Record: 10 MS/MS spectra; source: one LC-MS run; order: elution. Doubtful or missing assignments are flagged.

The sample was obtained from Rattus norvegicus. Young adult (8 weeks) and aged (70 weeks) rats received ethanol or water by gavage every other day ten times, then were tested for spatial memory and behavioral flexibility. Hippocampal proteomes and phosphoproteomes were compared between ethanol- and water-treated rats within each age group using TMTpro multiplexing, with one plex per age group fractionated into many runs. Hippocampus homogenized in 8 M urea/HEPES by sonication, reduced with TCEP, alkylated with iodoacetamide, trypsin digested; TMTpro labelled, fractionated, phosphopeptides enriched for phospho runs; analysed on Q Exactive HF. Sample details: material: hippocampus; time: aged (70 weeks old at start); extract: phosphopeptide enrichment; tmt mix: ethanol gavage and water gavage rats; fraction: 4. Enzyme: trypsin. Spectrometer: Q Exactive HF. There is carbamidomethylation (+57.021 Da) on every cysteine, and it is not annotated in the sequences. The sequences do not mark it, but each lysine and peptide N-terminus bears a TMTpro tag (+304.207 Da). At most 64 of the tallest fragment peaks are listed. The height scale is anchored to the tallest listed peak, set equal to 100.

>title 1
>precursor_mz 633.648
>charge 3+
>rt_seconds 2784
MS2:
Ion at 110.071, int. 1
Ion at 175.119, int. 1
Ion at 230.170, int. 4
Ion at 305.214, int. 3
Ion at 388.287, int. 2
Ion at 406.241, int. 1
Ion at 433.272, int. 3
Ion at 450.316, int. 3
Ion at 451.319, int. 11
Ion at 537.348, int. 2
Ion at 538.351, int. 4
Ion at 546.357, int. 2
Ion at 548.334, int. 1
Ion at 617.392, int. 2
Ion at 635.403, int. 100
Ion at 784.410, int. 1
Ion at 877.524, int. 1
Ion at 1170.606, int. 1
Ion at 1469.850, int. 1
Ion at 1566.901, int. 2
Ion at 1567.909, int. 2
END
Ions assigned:
b(1) +Q	433.272
b(2) +L	546.357
y(8)-NH3	784.410
intact tag	305.214
Call: QLQS(+79.97)EQPQTAAARS (25%); QLQSEQPQT(+79.97)AAARS (20%); QLQSEQPQTAAARS(+79.97) (10%)
Too few site-determining ions to place the modification firmly.
Neutral mass: 1897.922 Da

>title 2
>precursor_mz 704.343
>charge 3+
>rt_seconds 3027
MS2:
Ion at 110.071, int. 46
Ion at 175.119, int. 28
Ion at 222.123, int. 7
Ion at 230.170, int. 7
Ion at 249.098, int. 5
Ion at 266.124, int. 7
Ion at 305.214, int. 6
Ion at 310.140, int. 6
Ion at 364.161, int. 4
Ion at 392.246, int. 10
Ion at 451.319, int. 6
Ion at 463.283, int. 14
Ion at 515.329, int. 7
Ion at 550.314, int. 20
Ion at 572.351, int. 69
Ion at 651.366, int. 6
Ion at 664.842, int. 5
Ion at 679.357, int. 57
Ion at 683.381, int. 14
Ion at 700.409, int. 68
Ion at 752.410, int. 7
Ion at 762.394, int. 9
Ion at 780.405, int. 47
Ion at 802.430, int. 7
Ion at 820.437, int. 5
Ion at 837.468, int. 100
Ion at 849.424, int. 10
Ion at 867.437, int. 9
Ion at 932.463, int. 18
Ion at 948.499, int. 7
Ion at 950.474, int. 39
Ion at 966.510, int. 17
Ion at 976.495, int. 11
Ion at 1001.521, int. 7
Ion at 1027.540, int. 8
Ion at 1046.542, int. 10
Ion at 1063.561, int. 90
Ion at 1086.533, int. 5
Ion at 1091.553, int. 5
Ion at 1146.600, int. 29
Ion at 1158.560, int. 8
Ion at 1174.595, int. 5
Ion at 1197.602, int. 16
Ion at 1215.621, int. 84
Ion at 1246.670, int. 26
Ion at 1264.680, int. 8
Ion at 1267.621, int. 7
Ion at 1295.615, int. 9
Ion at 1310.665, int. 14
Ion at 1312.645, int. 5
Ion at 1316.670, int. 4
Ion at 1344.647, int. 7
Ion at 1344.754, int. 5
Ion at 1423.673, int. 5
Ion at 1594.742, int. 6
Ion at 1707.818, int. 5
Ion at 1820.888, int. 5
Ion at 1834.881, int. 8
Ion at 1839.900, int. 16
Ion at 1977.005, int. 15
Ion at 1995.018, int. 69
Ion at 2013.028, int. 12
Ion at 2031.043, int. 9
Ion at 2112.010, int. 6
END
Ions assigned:
y(1) +R	175.119
y(5)	515.329
y(6) +G	572.351
y(7) +Q	700.409
y(8) +H	837.468
y(9) +E	966.510
y(10) +P	1063.561
b(1) +S	392.246
b(2) +A	463.283
b(3) +S	550.314
b(4) +E	679.357
b(5) +T	780.405
b(6) +S	867.437
y(7)-NH3	683.381
y(8)-NH3	820.437
y(9)-H2O	948.499
y(10)-NH3	1046.542
y(11)-H3PO4	1146.600
b(5)-H2O	762.394
b(6)-H2O	849.424
b(7)-H3PO4	950.474
a(4)	651.366
a(5)	752.410
internal HQ	266.124
internal PEH	364.161
immonium H	110.071
intact tag	305.214
Call: SASETST(+79.97)PEHQGGGLLR (98%)
Theoretical neutral mass: 2110.0017 Da; Intensity explained: 62%; Neutral mass: 2110.007 Da

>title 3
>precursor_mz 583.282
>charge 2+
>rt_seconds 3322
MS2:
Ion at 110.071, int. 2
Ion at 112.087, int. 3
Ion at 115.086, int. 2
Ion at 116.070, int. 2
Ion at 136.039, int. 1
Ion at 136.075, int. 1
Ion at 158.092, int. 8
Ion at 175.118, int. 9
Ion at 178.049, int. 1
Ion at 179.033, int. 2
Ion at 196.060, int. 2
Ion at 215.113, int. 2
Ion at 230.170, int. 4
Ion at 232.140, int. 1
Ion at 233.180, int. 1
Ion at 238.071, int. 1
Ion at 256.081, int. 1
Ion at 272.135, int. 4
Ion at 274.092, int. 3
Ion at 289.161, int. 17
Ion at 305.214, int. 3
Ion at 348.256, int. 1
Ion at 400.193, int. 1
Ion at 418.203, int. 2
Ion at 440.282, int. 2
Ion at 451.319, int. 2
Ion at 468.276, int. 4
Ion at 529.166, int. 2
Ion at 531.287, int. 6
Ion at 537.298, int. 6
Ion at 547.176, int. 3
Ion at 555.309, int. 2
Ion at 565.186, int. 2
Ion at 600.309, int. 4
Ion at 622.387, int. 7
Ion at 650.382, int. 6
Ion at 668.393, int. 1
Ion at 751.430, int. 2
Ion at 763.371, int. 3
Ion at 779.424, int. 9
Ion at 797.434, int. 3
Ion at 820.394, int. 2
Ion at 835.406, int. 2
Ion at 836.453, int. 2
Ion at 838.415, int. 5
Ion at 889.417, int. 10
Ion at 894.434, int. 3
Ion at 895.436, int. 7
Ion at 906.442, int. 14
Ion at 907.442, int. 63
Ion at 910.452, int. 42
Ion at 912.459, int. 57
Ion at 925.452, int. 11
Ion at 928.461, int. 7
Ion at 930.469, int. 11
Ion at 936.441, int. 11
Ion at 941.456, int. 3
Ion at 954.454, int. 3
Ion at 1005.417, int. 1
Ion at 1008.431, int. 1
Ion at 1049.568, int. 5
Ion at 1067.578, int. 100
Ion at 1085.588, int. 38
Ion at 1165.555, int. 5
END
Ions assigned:
y(1) +R	175.118
y(2) +G	232.140
y(3) +G	289.161
y(4) +E	418.203
y(5) +L	531.287
b(1) +Y	468.276
y(1)-NH3	158.092
y(2)-NH3	215.113
y(3)-NH3	272.135
y(4)-H2O	400.193
y(6)-H3PO4	600.309
b(2)-H3PO4	537.298
b(3)-H3PO4	650.382
b(4)-H3PO4	779.424
b(5)-H3PO4	836.453
a(1)	440.282
prec	1165.555
immonium R-NH3	112.087
immonium Y	136.075
intact tag	305.214
Call: YS(+79.97)LEGGR (99%)
Theoretical neutral mass: 1164.5501 Da; Intensity explained: 18%; Organism: Rattus norvegicus; Neutral mass: 1164.549 Da

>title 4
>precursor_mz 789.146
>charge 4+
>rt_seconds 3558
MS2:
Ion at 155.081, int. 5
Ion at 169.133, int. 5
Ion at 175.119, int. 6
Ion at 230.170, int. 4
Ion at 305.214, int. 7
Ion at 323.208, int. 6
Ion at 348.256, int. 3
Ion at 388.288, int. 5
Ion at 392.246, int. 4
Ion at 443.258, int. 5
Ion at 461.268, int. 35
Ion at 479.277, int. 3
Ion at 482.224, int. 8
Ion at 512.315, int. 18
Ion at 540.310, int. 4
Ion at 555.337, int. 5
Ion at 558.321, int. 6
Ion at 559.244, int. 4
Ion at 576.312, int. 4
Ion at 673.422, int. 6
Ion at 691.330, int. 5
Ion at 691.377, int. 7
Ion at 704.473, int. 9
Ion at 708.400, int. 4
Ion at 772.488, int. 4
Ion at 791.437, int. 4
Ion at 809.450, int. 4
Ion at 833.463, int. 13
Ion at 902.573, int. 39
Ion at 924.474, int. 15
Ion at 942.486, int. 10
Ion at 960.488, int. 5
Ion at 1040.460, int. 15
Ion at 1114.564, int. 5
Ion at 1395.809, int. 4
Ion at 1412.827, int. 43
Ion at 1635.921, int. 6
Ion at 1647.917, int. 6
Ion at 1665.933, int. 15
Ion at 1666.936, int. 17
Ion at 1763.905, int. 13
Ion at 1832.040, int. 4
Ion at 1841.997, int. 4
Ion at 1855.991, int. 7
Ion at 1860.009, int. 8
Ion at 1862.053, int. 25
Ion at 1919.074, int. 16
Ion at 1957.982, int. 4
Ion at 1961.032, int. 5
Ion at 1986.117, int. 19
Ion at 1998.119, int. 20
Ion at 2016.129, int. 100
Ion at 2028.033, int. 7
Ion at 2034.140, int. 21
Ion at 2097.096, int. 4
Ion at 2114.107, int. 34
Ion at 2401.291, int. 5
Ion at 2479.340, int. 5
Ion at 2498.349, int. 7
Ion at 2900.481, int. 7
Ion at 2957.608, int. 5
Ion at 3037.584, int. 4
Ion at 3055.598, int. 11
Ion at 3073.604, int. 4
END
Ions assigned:
y(1) +R	175.119
y(5)	902.573
y(9)	1412.827
y(12) +PSS(+79.97)	1763.905
y(16)	2114.107
y(22)^4	691.330
b(1) +S	392.246
b(2) +S(+79.97)	559.244
b(7)	1040.460
y(9)-NH3	1395.809
y(12)-H3PO4	1665.933
y(12)-H3PO4^2	833.463
y(14)-H3PO4	1862.053
y(15)-H3PO4	1919.074
y(16)-H3PO4	2016.129
y(16)-NH3	2097.096
b(2)-H3PO4	461.268
b(3)-H3PO4	558.321
b(7)-H3PO4	942.486
internal PG	155.081
internal PPATD	482.224
intact tag	305.214
y(12)-H3PO4+i	1666.936
Call: SS(+79.97)PPATDPGPVPSS(+79.97)PRQEPPTKR (80%); SS(+79.97)PPATDPGPVPS(+79.97)SPRQEPPTKR (5%)
Too few site-determining ions to place the modification firmly.
Organism: Rattus norvegicus; Neutral mass: 3152.555 Da

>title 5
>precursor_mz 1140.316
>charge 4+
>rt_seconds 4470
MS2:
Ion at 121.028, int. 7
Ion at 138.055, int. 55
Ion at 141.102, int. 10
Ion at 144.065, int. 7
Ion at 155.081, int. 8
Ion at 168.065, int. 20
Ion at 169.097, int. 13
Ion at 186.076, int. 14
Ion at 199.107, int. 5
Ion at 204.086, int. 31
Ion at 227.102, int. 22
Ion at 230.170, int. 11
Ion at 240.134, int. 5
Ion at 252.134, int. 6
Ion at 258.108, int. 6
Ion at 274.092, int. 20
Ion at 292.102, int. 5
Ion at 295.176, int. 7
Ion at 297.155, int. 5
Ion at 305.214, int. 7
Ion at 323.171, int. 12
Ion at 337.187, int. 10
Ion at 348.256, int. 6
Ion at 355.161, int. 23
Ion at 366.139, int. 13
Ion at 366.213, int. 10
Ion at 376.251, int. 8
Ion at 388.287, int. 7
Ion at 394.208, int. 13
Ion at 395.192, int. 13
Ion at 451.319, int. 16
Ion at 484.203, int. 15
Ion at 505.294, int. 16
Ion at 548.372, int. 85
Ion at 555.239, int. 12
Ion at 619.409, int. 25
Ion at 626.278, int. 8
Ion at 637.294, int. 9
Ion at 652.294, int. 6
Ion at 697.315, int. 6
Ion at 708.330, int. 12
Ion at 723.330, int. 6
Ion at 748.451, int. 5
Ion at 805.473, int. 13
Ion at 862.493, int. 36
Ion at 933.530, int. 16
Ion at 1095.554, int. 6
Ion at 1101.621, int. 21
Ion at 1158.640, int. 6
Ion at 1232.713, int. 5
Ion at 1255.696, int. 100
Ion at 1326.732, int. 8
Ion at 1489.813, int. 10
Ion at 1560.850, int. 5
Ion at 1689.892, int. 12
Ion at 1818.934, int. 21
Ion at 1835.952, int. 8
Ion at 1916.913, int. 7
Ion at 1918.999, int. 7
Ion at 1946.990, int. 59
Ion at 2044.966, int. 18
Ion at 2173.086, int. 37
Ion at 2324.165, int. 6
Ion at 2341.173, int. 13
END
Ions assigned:
y(1) +K	451.319
y(2) +P	548.372
y(3) +A	619.409
y(4) +E	748.451
y(5) +G	805.473
y(6) +G	862.493
y(7) +A	933.530
y(9) +PA	1101.621
y(10) +G	1158.640
y(11) +P	1255.696
y(12) +A	1326.732
b(1) +A	376.251
b(2) +E	505.294
b(12)	1916.913
b(13) +Q	2044.966
y(4)-NH3^2	366.213
b(6)-H3PO4	1232.713
b(9)-H3PO4	1489.813
b(10)-H3PO4	1560.850
b(11)-H3PO4	1689.892
b(12)-H3PO4	1818.934
b(13)-H3PO4	1946.990
b(15)-H3PO4	2173.086
b(17)-H3PO4	2341.173
a(1)	348.256
internal PA-CO	141.102
internal PG	155.081
internal PA	169.097
internal EP-CO	199.107
internal EP	227.102
internal APA	240.134
internal PGP	252.134
internal EQ	258.108
internal AAPG	297.155
internal APGP	323.171
internal PAPA	337.187
internal EQP	355.161
internal PGPAA	394.208
internal PEPA	395.192
internal EEQP	484.203
internal PEQEA	555.239
internal PEQEAA	626.278
internal PAPEQE	652.294
intact tag	305.214
Call: AEPEKS(+79.97)EGAAEEQPEPAPAPEQEAAAPGPAAGGEAPK (99%)
Theoretical neutral mass: 4557.2370 Da; Intensity explained: 75%; Organism: Rattus norvegicus; Neutral mass: 4557.235 Da

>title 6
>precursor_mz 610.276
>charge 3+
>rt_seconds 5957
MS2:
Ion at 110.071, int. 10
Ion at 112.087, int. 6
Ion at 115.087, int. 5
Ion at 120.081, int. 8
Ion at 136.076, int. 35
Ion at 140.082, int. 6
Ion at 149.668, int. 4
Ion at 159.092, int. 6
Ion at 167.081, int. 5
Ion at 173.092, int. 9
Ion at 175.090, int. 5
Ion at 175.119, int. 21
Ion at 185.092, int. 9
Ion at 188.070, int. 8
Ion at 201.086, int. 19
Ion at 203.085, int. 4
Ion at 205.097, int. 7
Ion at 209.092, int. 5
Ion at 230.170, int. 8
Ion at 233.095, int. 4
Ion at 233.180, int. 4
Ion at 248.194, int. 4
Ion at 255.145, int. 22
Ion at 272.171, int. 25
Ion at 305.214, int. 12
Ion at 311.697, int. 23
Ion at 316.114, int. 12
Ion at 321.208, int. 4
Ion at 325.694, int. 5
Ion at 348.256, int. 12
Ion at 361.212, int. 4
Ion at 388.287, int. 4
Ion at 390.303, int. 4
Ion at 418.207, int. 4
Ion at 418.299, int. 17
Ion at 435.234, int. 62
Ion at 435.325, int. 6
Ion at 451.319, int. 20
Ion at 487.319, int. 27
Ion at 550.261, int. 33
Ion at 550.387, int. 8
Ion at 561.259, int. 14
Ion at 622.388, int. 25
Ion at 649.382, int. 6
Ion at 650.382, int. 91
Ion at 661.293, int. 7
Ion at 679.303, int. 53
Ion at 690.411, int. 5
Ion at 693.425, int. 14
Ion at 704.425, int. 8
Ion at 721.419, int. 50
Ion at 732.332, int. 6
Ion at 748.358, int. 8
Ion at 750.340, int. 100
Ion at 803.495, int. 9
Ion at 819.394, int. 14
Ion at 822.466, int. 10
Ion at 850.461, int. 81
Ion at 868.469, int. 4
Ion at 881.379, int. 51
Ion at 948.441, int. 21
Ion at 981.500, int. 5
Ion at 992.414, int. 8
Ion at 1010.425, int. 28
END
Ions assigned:
y(1) +R	175.119
y(2) +P	272.171
y(3) +Y	435.234
y(4) +D	550.261
y(5) +E	679.303
y(6) +A	750.340
y(7) +M	881.379
y(8) +E	1010.425
b(1) +L	418.299
b(3) +S(+79.97)Y	748.358
b(4) +A	819.394
b(5) +E	948.441
y(2)-NH3	255.145
y(3)-NH3	418.207
y(5)-H2O	661.293
y(6)-H2O	732.332
y(8)-H2O	992.414
b(2)-H3PO4	487.319
b(3)-H3PO4	650.382
b(4)-H3PO4	721.419
b(5)-H3PO4	850.461
b(6)-H3PO4	981.500
a(1)	390.303
internal AE-CO	173.092
internal MA-CO	175.090
internal AE	201.086
internal MA	203.085
internal AED	316.114
immonium R-NH3	112.087
immonium Y	136.076
intact tag	305.214
Call: LS(+79.97)YAEMAEDYPR (99%)
Theoretical neutral mass: 1827.8075 Da; Intensity explained: 76%; Organism: Rattus norvegicus; Neutral mass: 1827.806 Da

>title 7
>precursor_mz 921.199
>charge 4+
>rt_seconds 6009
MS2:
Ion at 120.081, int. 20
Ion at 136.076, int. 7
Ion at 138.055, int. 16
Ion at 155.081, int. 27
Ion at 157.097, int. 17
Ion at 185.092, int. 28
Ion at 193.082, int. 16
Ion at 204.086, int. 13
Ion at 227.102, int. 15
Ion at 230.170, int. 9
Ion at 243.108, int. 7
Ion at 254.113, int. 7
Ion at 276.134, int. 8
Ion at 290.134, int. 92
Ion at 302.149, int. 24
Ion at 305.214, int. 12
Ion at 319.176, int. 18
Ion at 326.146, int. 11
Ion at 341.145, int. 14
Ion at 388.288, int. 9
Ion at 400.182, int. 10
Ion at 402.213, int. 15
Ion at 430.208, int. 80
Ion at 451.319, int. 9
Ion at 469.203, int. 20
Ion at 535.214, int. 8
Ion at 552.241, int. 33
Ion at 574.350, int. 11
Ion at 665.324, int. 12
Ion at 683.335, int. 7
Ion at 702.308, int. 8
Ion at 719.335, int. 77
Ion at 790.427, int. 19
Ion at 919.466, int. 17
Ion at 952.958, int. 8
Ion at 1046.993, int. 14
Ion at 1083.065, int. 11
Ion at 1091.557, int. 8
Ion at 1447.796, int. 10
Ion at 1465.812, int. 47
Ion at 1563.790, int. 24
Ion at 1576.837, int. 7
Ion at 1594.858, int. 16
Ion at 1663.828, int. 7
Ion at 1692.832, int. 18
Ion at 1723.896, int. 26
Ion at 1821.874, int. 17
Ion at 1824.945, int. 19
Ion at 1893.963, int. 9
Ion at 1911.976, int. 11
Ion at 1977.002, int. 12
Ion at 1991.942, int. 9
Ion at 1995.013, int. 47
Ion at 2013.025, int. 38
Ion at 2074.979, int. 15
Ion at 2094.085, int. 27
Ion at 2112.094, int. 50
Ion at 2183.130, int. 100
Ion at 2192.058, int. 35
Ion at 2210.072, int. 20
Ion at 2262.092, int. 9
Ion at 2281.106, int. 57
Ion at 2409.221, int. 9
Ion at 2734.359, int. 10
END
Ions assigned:
y(2) +SS	193.082
y(3) +P	290.134
y(7)	719.335
b(8)	1563.790
b(9) +E	1692.832
b(10) +E	1821.874
b(14)	2210.072
b(15) +A	2281.106
y(4)-H2O	400.182
y(7)-NH3	702.308
b(3)-H3PO4	574.350
b(5)-H3PO4	790.427
b(6)-H3PO4	919.466
b(8)-H3PO4	1465.812
b(9)-H3PO4	1594.858
b(10)-H3PO4	1723.896
b(11)-H3PO4	1824.945
b(11)-H2O^2	952.958
b(12)-H3PO4	1911.976
b(12)-H2O	1991.942
b(13)-H3PO4	2013.025
b(13)-H2O^2	1046.993
b(14)-H3PO4	2112.094
b(14)-H2O	2192.058
b(15)-H3PO4	2183.130
b(17)-H3PO4	2409.221
internal PG	155.081
internal PS-CO	157.097
internal PS	185.092
internal PE	227.102
internal NQ	243.108
internal FQ	276.134
internal PGF	302.149
internal PEN	341.145
internal PGFQ	430.208
internal PENQ	469.203
internal PENQTI	683.335
immonium F	120.081
intact tag	305.214
Call: SLS(+79.97)SEENKEETSTVAPENQTIPGFQPSS (50%); S(+79.97)LSSEENKEETSTVAPENQTIPGFQPSS (25%); SLSS(+79.97)EENKEETSTVAPENQTIPGFQPSS (20%)
Too few site-determining ions to place the modification firmly.
Organism: Rattus norvegicus; Neutral mass: 3680.767 Da

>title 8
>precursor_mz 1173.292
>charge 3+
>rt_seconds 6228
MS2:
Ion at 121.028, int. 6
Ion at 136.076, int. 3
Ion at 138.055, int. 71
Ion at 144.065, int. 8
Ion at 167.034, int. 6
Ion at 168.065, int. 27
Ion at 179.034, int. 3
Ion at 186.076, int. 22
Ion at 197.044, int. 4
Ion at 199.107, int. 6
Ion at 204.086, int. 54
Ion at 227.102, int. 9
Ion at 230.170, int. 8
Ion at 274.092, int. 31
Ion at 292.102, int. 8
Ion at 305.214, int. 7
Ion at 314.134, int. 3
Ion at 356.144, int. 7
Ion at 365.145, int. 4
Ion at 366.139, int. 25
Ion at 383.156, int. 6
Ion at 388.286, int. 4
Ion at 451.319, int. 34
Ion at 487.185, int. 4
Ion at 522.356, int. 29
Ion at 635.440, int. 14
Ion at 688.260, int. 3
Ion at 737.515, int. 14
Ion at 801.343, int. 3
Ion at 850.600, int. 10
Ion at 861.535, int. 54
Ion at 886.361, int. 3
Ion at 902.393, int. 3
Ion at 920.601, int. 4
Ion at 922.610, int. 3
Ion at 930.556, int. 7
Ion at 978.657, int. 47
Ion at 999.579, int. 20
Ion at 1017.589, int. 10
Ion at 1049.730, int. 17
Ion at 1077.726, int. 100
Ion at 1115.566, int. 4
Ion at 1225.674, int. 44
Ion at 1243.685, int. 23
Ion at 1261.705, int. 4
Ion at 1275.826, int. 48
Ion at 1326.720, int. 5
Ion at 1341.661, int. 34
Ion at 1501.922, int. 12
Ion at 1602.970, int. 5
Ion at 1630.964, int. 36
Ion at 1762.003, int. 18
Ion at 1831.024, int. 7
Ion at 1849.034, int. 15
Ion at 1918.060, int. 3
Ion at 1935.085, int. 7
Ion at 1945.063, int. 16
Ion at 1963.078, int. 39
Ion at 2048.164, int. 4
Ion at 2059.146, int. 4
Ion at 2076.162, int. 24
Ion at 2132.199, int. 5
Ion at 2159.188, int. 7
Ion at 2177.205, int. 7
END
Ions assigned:
y(1) +K	451.319
y(2) +A	522.356
y(3) +L	635.440
y(5) +PE	861.535
y(7) +SS(+79.97)	1115.566
y(9) +PE	1341.661
b(1) +K	737.515
b(2) +L	850.600
b(3) +Q	978.657
b(4) +V	1077.726
b(6) +PT	1275.826
b(8) +PE	1501.922
b(9) +E	1630.964
b(10) +M	1762.003
b(11) +S	1849.034
b(12) +N	1963.078
b(13) +L	2076.162
b(14) +T	2177.205
y(6)-H3PO4	930.556
y(7)-H3PO4	1017.589
y(9)-H3PO4	1243.685
b(11)-H2O	1831.024
b(12)-H2O	1945.063
b(13)-NH3	2059.146
b(14)-H2O	2159.188
a(4)	1049.730
a(9)	1602.970
a(12)	1935.085
a(13)	2048.164
internal PT	199.107
internal PE	227.102
internal PES	314.134
internal PEE	356.144
internal PEEM	487.185
internal PEEMSN	688.260
intact tag	305.214
Call: KLQVPTPEEMSNLTPESS(+79.97)PELAK (95%)
Theoretical neutral mass: 3516.8608 Da; Intensity explained: 64%; Organism: Rattus norvegicus; Neutral mass: 3516.854 Da

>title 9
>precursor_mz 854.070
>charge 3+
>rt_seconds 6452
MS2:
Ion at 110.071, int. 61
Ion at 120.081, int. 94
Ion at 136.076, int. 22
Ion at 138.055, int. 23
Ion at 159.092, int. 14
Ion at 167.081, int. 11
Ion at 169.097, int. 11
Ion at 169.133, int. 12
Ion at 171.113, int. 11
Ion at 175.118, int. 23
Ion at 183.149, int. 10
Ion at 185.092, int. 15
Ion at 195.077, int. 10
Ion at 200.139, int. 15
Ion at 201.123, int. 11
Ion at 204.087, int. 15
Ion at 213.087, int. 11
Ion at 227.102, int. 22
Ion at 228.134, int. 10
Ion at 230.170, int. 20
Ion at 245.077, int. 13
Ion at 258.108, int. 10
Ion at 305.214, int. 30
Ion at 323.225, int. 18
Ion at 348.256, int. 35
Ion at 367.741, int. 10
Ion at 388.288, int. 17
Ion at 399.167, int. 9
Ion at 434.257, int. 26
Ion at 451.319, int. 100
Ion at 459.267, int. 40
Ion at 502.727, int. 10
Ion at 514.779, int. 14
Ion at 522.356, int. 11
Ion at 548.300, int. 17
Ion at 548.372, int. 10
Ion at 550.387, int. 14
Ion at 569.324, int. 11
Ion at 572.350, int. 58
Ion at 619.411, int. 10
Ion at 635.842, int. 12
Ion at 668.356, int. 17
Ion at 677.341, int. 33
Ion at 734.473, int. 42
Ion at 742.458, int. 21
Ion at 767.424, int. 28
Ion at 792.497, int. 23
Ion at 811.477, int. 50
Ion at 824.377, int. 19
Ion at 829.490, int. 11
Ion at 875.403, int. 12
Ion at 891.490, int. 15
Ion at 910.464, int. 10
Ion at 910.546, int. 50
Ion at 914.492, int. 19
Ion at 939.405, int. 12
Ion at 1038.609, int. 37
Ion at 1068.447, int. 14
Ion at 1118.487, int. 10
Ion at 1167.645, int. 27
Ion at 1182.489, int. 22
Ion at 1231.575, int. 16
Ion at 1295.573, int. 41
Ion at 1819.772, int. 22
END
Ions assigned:
y(1) +R	175.118
y(4) +GNL	459.267
y(5) +I	572.350
y(7) +GI	742.458
b(1) +E	434.257
b(2) +N	548.300
b(3) +E	677.341
b(4) +M(+15.99)	824.377
b(5) +D	939.405
b(6) +E	1068.447
b(7) +N	1182.489
b(8) +L	1295.573
y(8)-H3PO4	811.477
y(9)-H3PO4	910.546
y(10)-H3PO4	1038.609
y(11)-H3PO4	1167.645
b(5)-CH4SO	875.403
b(7)-CH4SO	1118.487
b(8)-CH4SO	1231.575
intact tag	305.214
Call: ENEM(+15.99)DENLEQVS(+79.97)GIIGNLR (99%)
Theoretical neutral mass: 2559.1849 Da; Intensity explained: 38%; Organism: Rattus norvegicus; Neutral mass: 2559.188 Da

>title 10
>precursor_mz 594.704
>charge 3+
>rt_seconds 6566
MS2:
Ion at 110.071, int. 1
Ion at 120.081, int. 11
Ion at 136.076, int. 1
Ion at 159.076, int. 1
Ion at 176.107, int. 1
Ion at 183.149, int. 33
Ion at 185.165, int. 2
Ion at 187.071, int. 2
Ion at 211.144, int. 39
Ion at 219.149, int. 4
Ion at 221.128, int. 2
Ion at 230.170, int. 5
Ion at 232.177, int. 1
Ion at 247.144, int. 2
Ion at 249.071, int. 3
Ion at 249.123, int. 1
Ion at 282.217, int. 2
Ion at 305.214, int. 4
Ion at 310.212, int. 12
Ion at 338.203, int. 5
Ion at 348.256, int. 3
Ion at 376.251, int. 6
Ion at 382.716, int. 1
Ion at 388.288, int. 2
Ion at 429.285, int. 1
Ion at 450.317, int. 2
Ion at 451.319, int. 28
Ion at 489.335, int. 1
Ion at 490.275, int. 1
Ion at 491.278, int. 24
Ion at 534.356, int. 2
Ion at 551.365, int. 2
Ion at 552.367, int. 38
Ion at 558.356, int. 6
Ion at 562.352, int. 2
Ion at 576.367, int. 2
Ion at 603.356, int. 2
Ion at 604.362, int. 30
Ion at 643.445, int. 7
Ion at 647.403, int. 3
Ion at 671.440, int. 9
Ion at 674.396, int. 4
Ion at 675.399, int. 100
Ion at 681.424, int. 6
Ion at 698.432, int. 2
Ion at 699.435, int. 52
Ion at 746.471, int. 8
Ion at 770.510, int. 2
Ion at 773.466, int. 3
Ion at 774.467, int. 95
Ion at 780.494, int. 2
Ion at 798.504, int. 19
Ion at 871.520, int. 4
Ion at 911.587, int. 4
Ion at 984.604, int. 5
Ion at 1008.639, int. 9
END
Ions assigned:
y(1) +K	451.319
y(2) +T	552.367
y(3) +F	699.435
y(4) +V	798.504
y(5) +L	911.587
y(6) +P	1008.639
b(1) +A	376.251
b(2) +D	491.278
b(3) +I	604.362
b(4) +A	675.399
b(5) +V	774.467
b(6) +P	871.520
b(7) +L	984.604
y(2)-H2O	534.356
y(3)-H2O	681.424
y(4)-H2O	780.494
a(1)	348.256
a(3)	576.367
a(4)	647.403
a(5)	746.471
internal PL-CO	183.149
internal PL	211.144
internal VF-CO	219.149
internal FT-CO	221.128
internal VF	247.144
internal FT	249.123
internal VPL	310.212
immonium F	120.081
intact tag	305.214
Call: ADIAVPLVFTK (99%)
Theoretical neutral mass: 1781.0948 Da; Intensity explained: 89%; Organism: Rattus norvegicus; Neutral mass: 1781.090 Da